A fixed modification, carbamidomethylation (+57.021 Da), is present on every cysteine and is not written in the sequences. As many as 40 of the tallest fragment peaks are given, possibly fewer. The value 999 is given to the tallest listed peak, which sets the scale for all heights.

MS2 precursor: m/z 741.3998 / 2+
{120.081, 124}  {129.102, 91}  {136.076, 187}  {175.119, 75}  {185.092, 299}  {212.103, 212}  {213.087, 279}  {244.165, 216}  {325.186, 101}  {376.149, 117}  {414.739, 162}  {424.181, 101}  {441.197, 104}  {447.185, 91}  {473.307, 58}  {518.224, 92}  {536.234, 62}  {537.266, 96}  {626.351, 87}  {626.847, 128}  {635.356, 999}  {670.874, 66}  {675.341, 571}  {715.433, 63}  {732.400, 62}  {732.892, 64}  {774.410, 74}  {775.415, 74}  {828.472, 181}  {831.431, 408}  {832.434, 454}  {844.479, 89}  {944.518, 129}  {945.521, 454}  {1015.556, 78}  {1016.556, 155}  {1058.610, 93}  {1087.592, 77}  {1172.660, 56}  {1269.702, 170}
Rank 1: [Delta:H(2)C(2)]-DAPNLTELETKPK (80%)
Peak assignments: 244.165 (y2), 473.307 (y4), 715.433 (y6), 844.479 (y7), 945.521 (y8), 1058.610 (y9), 1172.660 (y10), 1269.702 (y11), 635.356 (y11(2+)), 670.874 (y12(2+)), 213.087 (b2), 424.181 (b4), 537.266 (b5), 129.102 (y1-H2O), 626.351 (y11-H2O(2+)), 626.847 (y11-NH3(2+)), 185.092 (a2), 212.103 (internal PN), 325.186 (internal PNL)

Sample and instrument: Sample conditions: organism: Synechococcus; treatment: cyanophage infection. The protease used was trypsin. MS instrument: Q Exactive | fragmentation: HCD.